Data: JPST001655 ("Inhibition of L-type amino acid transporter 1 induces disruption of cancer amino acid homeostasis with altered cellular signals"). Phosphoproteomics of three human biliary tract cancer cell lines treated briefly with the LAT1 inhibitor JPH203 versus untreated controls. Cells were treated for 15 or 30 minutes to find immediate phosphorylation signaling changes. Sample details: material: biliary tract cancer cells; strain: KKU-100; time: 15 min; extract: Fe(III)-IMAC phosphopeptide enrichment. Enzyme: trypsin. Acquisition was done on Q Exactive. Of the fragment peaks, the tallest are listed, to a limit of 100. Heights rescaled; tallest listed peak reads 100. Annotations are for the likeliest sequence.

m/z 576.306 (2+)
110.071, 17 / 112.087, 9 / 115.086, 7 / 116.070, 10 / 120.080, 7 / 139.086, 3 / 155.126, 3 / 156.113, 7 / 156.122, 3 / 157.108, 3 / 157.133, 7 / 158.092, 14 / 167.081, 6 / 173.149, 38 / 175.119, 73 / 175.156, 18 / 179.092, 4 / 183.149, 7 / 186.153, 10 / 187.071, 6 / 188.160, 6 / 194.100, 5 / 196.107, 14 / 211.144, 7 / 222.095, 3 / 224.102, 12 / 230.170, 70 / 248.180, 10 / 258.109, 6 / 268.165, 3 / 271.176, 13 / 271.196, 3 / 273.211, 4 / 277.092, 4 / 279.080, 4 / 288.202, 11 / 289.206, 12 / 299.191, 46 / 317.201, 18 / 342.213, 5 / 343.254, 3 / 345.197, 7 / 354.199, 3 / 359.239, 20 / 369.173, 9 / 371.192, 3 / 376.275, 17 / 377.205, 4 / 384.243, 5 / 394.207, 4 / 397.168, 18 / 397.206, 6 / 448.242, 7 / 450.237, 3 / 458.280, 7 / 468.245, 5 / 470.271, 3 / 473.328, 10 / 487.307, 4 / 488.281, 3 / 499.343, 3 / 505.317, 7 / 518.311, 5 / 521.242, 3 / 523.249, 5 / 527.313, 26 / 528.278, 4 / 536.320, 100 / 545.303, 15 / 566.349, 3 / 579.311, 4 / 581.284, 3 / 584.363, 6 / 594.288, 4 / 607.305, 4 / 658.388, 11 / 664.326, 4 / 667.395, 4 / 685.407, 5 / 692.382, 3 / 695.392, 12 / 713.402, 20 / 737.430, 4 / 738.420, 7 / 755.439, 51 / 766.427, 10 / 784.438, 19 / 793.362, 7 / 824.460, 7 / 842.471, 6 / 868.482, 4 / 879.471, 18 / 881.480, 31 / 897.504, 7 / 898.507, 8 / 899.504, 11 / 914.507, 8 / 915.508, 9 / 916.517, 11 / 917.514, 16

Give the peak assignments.
- 175.119: y1
- 230.170: whole tag
- 755.439: y7
- 527.313: precursor-H3PO4²⁺
- 359.239: y3
- 397.168: b1
- 545.303: y5
- 158.092: y1-NH3
- 271.176: y2-NH3
- 695.392: b5-H3PO4
- 288.202: y2
- 658.388: y6
- 766.427: b6-H3PO4
- 112.087: R-NH3 immonium
- 369.173: a1
- 793.362: b5
- 738.420: y7-NH3
- 258.109: internal GEA
- 397.206: internal PLGE
- 468.245: internal PLGEA
- 342.213: y3-NH3
- 664.326: b4
- 528.278: y5-NH3
- 579.311: a3
- 607.305: b3
- 737.430: y7-H2O
- 371.192: internal LGEA
- 488.281: y4
- 268.165: internal PLG
- 566.349: b4-H3PO4
- 157.108: y1-H2O
- 470.271: y4-H2O

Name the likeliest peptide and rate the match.
  (tmt)-S(ph)PLGEALR - 99%

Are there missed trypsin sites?
There are none.

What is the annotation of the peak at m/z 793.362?
For m/z 793.362, the assignment is b5: the first 5 residues (SPLGE), charge 1+.